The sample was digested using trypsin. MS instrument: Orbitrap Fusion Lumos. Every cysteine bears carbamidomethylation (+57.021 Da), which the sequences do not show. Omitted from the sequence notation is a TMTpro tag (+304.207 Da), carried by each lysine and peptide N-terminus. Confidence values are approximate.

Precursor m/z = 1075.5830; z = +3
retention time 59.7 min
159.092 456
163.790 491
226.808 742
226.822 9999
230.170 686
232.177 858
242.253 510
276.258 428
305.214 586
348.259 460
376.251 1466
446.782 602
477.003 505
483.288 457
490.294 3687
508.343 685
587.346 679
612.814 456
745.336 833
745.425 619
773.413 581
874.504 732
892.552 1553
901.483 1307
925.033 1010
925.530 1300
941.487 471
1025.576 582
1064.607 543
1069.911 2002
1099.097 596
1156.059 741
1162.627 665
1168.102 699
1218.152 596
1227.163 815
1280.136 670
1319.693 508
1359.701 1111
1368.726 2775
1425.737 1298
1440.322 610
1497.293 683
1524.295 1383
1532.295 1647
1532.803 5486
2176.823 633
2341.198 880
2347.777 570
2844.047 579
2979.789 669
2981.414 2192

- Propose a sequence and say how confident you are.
  ANPWQQFAETHNKGDRVEGK
P(correct): 0.99

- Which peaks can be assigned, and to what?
  159.092 Imm-W, 305.214 intact tag, 348.259 a(1)+, 376.251 b(1)+, 446.782 y(5)++, 490.294 b(2)+, 508.343 y(2)+, 587.346 b(3)+, 745.425 a(4)+, 773.413 b(4)+, 874.504 y(10)++, 892.552 y(5)+, 901.483 b(5)+, 925.033 y(11)++, 925.530 y(11)++ isotope, 1064.607 y(7)+, 1069.911 prec-NH3+++, 1162.627 y(15)++, 1218.152 y(16)-NH3++, 1319.693 y(17)++, 1359.701 y(18)-NH3++